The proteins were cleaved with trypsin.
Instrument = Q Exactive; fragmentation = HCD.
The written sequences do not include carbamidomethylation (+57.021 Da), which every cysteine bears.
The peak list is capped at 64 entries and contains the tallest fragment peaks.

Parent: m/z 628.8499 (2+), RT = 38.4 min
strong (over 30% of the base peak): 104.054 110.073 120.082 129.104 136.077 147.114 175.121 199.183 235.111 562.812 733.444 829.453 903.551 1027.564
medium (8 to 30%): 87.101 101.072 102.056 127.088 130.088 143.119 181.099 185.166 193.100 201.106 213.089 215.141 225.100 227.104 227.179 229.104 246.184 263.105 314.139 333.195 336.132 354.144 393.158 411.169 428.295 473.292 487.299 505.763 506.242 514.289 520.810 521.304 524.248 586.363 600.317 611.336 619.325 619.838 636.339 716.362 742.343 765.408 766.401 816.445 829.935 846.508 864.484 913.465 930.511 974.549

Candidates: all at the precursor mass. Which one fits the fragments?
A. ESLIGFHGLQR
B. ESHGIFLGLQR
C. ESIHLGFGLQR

Result: B, ESHGIFLGLQR. Matched ions (b and y): 3 for A, 10 for B and 3 for C.

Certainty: 0.99
Assignments: y1 = 175.121, y4 = 473.292, y5 = 586.363, y6 = 733.444, y7 = 846.508, y8 = 903.551, y9^2 = 520.810, b3 = 354.144, b4 = 411.169, b5 = 524.248, b3-18 = 336.132, b4-18 = 393.158, b5-18 = 506.242, b7-18 = 766.401, a1 = 102.056, p-18^2 = 619.838, immonium Q = 101.072, immonium H = 110.073, immonium F = 120.082